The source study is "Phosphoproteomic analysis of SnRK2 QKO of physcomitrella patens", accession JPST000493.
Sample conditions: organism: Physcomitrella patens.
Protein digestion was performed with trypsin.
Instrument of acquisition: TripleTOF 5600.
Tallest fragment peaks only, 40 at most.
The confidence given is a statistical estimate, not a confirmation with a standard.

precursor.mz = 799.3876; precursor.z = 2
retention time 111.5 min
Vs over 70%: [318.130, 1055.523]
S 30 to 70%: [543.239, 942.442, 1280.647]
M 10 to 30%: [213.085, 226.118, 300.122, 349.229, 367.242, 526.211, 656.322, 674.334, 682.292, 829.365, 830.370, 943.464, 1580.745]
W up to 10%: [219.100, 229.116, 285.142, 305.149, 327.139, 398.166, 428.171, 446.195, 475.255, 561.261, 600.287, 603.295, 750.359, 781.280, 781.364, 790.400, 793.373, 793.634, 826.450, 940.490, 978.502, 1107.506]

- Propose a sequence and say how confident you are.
  DNPAFHFLLPQPDS, confident

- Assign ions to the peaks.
  y3 +PDS = 318.130, y4 +Q = 446.195, y5 +P = 543.239, y6 +L = 656.322, b4 = 398.166, b6 +FH = 682.292, b7 +F = 829.365, b8 +L = 942.442, b9 +L = 1055.523, b11 +PQ = 1280.647, y3-H2O = 300.122, y4-H2O = 428.171, y5-NH3 = 526.211, int(PD) = 213.085, int(PQ) = 226.118, int(PAFHF) = 600.287